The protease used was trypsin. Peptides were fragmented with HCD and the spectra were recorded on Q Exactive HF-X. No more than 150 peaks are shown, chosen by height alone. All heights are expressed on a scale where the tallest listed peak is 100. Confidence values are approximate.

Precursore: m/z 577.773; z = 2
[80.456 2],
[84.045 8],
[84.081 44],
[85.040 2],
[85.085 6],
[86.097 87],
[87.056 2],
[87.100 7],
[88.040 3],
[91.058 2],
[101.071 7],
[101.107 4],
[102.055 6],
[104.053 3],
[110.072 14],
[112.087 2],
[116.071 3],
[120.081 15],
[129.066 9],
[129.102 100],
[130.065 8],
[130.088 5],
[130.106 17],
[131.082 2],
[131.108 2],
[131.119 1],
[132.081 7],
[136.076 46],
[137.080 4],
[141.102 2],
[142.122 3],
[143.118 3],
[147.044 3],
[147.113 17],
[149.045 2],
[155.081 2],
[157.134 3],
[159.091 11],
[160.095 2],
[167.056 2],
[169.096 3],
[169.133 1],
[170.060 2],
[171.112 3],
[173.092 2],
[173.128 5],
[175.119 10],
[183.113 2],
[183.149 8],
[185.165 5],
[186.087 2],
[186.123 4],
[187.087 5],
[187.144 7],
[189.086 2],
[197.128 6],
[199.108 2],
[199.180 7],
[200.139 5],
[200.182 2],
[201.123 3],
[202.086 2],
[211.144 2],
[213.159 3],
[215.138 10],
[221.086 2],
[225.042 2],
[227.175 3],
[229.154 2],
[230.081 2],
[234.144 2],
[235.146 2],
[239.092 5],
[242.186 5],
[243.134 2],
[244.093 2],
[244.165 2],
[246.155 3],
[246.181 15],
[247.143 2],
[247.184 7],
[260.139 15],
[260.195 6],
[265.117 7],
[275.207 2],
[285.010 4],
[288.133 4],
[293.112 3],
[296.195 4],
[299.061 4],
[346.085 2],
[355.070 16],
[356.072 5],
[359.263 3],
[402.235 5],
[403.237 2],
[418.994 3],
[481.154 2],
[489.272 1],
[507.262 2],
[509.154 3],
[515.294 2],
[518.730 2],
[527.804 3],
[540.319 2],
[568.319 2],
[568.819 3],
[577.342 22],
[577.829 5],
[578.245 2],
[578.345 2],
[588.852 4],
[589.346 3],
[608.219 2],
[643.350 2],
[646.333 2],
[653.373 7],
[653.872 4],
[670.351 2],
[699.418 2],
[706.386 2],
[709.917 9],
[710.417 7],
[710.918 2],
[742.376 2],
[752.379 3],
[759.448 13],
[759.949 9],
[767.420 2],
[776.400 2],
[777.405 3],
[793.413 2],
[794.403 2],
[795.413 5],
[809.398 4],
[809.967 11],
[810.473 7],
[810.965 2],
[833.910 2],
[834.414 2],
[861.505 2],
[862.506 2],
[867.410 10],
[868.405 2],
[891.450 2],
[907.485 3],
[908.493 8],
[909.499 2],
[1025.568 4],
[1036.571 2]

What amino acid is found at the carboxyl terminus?
Lysine [K].

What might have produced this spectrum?
TWDDDYVLK
How sure: 0.99

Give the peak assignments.
immonium K-NH3 (84.081) | immonium K-NH3 iso1 (85.085) | immonium L/I (86.097) | immonium L/I iso1 (87.100) | immonium D (88.040) | immonium K (101.107) | y1-H2O (129.102) | y1-NH3 (130.088) | y1-H2O iso1 (130.106) | y1-H2O iso2 (131.108) | immonium Y (136.076) | immonium Y iso1 (137.080) | y1 (147.113) | immonium W (159.091) | immonium W iso1 (160.095) | y2-H2O (242.186) | a2 (260.139) | y2 (260.195) | b2 (288.133) | internal DDD (346.085) | y3 (359.263) | y8-NH3++ (518.730) | y6 (752.379) | y7 (867.410)

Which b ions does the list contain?
b2.

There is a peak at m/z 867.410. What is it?
m/z 867.410 is identified as y7, representing the last 7 residues (DDDYVLK), charge 1+.